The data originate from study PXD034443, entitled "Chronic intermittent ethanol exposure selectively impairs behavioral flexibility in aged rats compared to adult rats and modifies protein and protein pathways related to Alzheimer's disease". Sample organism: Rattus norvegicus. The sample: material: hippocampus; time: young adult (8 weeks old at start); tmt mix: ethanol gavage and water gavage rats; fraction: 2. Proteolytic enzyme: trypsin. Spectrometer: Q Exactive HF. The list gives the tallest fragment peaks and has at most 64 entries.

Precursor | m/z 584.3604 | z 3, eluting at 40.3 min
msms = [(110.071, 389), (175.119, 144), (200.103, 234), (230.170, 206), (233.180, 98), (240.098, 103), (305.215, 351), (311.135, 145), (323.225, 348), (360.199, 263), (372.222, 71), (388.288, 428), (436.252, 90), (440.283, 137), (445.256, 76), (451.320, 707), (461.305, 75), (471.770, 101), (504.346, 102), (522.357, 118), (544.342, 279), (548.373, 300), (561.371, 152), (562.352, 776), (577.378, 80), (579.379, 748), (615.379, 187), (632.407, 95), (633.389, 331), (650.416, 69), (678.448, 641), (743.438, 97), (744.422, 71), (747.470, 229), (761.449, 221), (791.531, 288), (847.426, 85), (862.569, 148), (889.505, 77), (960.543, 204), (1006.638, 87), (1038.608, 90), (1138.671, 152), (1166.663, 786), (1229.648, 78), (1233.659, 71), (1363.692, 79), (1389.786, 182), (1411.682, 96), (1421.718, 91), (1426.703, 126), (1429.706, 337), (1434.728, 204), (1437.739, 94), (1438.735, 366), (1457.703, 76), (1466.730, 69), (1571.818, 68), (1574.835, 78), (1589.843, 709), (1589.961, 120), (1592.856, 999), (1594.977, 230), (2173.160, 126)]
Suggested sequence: EK[TMTpro]AQQALVQK[TMTpro] (high)
Chemical formula: C65[13C]14H137N17[15N]4O22 | Calculated monoisotopic mass: 1750.0598 Da | Error: -0.3 ppm | Intensity explained: 39% | Backbone bonds with an ion: 8 of 9 | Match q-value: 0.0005 | Organism: Rattus norvegicus | Measured neutral mass: 1750.059 Da | Order taken from the database: E1-K2
What each peak is: 305.215 cleaved tag, 372.222 b4-18(2+), 436.252 b5-18(2+), 445.256 b5(2+), 451.320 y1, 471.770 b6-18(2+), 544.342 b2-18, 561.371 y2-18, 562.352 b2, 579.379 y2, 615.379 b3-18, 632.407 int. K[TMTpro]AQ, 633.389 b3, 678.448 y3, 743.438 b4-18, 744.422 b4-17, 761.449 b4, 791.531 y4, 862.569 y5, 889.505 b5, 960.543 b6